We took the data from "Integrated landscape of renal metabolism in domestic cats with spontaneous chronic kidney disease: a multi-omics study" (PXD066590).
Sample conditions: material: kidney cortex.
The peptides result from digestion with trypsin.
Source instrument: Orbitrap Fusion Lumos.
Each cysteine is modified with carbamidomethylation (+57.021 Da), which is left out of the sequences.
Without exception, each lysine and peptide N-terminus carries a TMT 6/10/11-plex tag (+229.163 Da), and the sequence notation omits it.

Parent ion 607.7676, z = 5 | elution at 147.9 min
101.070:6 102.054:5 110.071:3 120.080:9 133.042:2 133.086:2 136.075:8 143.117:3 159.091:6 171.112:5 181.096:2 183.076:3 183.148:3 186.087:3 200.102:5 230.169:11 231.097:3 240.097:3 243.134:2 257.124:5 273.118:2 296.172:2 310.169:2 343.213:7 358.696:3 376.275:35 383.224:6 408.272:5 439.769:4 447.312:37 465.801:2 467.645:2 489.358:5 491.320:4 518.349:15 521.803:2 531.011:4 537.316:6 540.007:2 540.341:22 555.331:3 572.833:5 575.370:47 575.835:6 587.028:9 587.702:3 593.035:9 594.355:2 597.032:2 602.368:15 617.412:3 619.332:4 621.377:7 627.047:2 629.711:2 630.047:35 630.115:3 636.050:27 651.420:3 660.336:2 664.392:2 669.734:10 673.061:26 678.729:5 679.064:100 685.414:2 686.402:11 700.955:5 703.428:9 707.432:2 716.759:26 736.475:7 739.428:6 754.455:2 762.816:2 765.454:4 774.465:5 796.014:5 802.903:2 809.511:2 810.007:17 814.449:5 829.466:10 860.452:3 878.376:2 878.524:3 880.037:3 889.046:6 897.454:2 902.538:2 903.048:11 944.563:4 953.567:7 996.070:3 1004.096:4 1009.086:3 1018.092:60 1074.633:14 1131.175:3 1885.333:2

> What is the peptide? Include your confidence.
LKDKEVAFWTELLAQGAAK
Probability correct: 0.99

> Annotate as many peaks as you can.
immonium Q = 101.07; immonium E = 102.05; immonium F = 120.08; internal-VA-CO = 143.12; immonium W = 159.09; internal-VA = 171.11; internal-QG = 186.09; internal-AQ = 200.10; whole tag = 230.17; internal-TE = 231.10; internal-EL = 243.13; internal-AQG = 257.12; y1 = 376.28; b3++ = 408.27; y2 = 447.31; b7+++ = 491.32; y3 = 518.35; b8+++ = 540.34; y4 = 575.37; b9+++ = 602.37; b10+++ = 636.05; b5++ = 651.42; b11+++ = 679.06; y5-NH3 = 686.40; b6++ = 700.96; y5 = 703.43; b12+++ = 716.76; b7++ = 736.48; b13+++ = 754.46; y6 = 774.47; b8++ = 810.01; b9++ = 903.05; b10-H2O++ = 944.56; b10++ = 953.57; b11-H2O++ = 1009.09; b11++ = 1018.09; b12++ = 1074.63; b13++ = 1131.18

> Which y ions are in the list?
y1, y2, y3, y4, y5 and y6.